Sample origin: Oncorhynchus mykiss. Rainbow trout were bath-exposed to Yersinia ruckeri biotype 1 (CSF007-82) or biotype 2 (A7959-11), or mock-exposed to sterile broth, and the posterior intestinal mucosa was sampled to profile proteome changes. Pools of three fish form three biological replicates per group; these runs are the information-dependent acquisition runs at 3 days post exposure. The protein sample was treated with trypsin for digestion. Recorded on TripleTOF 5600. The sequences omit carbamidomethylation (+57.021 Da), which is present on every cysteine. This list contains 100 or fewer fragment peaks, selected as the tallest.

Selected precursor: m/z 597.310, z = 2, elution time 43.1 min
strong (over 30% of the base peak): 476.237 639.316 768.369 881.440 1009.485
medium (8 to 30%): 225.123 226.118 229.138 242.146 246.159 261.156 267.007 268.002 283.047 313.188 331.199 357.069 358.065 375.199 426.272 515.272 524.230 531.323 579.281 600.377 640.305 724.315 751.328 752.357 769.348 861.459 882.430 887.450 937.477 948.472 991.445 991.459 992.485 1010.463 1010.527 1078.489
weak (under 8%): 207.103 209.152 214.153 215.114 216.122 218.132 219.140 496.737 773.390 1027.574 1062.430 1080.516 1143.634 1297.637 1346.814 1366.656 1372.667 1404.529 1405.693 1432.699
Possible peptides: {"AIQLEYTEAR": "99%"}
Modifications: none
Chemical formula: C52H84N14O18
Calculated monoisotopic mass: 1192.6088 Da
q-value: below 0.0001
Neutral mass: 1192.605 Da
Order taken from the database: A1-I2, Y6-T7, A9-R10
Peak identities: y2 246.159, y3 375.199, y5 639.316, y7 881.440, y8 1009.485, b3 313.188, b4 426.272, b8 948.472, y6-NH3 751.328, y8-NH3 992.485, y8-NH3++ 496.737